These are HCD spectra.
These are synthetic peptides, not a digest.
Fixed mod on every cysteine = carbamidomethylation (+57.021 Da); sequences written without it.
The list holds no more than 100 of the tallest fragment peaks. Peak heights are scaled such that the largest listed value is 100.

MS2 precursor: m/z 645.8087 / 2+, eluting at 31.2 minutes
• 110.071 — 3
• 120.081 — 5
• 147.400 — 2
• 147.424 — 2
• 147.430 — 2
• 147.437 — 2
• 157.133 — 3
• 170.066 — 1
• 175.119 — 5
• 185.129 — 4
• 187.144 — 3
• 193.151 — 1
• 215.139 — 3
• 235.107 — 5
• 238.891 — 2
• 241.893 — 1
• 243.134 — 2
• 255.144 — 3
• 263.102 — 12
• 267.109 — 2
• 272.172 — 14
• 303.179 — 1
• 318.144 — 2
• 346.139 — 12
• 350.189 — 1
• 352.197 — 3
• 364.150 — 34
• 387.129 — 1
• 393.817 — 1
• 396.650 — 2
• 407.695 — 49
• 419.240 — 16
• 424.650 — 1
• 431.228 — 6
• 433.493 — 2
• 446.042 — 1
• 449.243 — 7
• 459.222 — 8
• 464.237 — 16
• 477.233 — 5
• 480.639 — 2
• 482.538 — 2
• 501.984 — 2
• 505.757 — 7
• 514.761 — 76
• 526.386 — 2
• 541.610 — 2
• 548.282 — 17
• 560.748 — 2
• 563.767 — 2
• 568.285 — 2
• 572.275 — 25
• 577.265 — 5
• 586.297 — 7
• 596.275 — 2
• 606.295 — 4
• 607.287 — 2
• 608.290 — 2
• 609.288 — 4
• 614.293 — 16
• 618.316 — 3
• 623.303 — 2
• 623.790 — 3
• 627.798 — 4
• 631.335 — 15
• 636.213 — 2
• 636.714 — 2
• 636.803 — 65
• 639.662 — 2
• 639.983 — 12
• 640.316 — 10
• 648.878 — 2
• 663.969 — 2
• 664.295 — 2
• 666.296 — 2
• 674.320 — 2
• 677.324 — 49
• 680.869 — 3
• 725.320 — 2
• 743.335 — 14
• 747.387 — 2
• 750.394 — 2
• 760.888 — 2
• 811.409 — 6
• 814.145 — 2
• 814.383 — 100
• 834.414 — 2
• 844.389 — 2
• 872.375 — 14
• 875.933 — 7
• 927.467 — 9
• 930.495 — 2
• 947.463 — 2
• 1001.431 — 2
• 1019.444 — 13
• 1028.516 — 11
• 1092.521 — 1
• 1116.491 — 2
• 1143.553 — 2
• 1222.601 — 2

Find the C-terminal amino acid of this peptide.
R, that is, arginine.

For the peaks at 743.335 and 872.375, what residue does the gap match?
The two peaks differ by 129.040; this matches glutamate (E), residue mass 129.043.

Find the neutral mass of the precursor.
Mass (neutral) 1289.603 Da, computed as (m/z − 1.00728) × 2.

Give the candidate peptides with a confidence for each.
FDTIHEEFPR
Estimated probability: 0.99

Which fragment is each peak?
110.071: Imm-H
120.081: Imm-F
175.119: y1
187.144: int(TI-CO)
215.139: int(TI)
235.107: a2
255.144: y2-NH3
263.102: b2
267.109: int(HE)
272.172: y2
346.139: b3-H2O
352.197: int(TIH)
364.150: b3
407.695: y6^2
419.240: y3
459.222: b4-H2O
464.237: y7^2
477.233: b4
505.757: y8-H2O^2
514.761: y8^2
548.282: y4
563.767: y9-NH3^2
572.275: y9^2
586.297: a5
614.293: b5
636.803: precursor-H2O^2
677.324: y5
725.320: b6-H2O
743.335: b6
814.383: y6
872.375: b7
927.467: y7
1001.431: b8-H2O
1019.444: b8
1028.516: y8
1116.491: b9

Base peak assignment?
The ion observed at m/z 814.383 is y6. It represents the last 6 residues (HEEFPR), charge 1+.

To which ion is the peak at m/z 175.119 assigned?
The peak at m/z 175.119 is assigned to y1, which represents the last residue (R), charge 1+.

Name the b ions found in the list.
b2, b3, b4, b5, b6, b7, b8 and b9.

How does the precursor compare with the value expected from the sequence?
The computed m/z is 645.8093; the error is therefore -0.9 ppm.